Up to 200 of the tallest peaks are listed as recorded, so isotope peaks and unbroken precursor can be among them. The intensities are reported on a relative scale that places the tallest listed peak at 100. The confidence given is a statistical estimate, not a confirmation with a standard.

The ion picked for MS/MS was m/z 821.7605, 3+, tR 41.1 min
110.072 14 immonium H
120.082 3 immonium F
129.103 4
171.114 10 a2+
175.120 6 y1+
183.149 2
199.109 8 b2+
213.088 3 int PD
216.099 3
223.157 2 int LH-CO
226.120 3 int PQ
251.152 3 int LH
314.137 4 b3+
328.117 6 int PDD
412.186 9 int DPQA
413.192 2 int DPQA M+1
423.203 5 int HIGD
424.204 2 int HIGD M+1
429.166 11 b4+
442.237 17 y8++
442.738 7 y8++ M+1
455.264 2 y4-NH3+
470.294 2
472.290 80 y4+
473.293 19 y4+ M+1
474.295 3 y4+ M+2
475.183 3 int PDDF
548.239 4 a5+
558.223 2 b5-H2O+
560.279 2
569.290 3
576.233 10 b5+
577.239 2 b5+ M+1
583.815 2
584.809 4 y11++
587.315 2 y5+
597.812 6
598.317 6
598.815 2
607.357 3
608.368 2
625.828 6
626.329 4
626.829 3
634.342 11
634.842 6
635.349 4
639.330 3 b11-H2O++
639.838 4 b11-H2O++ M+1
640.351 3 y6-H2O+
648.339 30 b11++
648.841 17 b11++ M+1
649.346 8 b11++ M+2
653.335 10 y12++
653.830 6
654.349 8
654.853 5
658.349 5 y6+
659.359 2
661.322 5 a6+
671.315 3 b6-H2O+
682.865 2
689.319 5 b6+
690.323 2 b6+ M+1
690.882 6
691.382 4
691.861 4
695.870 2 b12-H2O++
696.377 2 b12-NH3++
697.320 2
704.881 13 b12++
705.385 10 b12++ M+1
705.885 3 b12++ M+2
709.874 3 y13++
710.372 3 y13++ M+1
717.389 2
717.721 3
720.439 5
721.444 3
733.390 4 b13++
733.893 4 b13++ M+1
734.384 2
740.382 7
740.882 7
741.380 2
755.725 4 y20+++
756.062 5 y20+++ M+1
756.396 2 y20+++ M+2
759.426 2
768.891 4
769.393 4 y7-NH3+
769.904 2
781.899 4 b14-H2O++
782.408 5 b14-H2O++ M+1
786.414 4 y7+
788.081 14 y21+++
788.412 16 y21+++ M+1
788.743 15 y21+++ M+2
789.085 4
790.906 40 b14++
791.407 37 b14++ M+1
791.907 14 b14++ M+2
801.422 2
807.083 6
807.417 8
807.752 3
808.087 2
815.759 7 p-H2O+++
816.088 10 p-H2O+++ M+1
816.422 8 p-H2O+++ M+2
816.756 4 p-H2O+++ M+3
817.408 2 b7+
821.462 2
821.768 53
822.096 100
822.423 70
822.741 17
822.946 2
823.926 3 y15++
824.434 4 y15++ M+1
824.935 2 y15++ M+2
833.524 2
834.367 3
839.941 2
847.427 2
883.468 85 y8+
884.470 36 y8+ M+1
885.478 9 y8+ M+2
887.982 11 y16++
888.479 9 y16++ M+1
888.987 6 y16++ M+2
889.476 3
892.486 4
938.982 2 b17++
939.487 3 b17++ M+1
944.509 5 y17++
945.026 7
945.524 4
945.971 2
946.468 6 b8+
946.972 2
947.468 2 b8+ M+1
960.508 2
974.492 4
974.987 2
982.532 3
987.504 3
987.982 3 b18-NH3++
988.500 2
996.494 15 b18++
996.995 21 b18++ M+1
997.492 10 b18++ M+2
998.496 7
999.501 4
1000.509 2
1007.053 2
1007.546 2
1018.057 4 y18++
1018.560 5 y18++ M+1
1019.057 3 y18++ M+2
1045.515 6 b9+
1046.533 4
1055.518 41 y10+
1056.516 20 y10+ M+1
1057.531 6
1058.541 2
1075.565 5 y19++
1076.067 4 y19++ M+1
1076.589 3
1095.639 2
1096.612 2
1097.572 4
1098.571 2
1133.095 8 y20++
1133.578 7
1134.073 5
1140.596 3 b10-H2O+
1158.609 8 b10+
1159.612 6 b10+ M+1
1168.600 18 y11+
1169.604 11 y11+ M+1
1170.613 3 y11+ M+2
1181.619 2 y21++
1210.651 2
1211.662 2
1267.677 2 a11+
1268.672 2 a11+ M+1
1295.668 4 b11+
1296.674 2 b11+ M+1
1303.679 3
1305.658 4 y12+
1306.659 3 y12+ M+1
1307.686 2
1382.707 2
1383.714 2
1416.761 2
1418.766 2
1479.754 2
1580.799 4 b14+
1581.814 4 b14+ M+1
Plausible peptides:
1. TPDDFIKEVLHIGDPQADPTVR, firm
Elemental formula: C109H171N29O36
Theoretical neutral mass: 2462.2442 Da
Mass error: +6.3 ppm
Explained intensity: 65%
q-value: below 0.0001

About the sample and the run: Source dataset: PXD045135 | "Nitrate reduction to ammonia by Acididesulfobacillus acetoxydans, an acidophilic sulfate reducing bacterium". Biological source: Acididesulfobacillus acetoxydans. Sample conditions: strain: DSM 29876; material: cells; medium: anoxic basal medium with glycerol and yeast extract; time: mid-exponential phase; treatment: nitrate as electron acceptor (20 mM nitrate). The protein sample was treated with trypsin for digestion. For these measurements the instrument was Orbitrap Exploris 480 and fragmentation was done by HCD.